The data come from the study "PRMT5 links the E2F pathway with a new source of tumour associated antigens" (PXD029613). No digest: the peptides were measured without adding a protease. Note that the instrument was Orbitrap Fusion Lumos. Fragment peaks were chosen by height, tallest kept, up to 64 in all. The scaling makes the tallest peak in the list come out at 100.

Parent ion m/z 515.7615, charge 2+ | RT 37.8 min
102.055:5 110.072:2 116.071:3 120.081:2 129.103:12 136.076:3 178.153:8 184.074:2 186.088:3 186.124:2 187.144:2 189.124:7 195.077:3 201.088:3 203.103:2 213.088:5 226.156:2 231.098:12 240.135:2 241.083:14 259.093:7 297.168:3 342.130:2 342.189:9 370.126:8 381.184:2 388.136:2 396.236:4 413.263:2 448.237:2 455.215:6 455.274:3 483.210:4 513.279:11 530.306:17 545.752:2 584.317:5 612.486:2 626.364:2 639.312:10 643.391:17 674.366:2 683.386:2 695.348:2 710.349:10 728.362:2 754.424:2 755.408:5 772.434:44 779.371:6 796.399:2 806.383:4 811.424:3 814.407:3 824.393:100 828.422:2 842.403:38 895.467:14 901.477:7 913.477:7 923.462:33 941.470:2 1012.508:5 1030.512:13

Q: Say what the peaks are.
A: 102.06 -> a1 | 186.09 -> AN internal | 189.12 -> y2 | 231.10 -> a2 | 241.08 -> b2-H2O | 259.09 -> b2 | 342.19 -> RAN internal | 370.13 -> b3-H2O | 388.14 -> b3 | 455.27 -> IRAN internal | 483.21 -> b4-H2O | 513.28 -> y5-NH3 | 530.31 -> y5 | 626.36 -> y6-NH3 | 639.31 -> b5-H2O | 643.39 -> y6 | 710.35 -> b6-H2O | 728.36 -> b6 | 754.42 -> y7-H2O | 755.41 -> y7-NH3 | 772.43 -> y7 | 814.41 -> a7 | 824.39 -> b7-H2O | 842.40 -> b7 | 901.48 -> y8 | 913.48 -> a8 | 923.46 -> b8-H2O | 941.47 -> b8

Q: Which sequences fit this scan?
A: {"EEEIRANVA": 0.99}

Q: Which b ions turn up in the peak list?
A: b2, b3, b6, b7 and b8.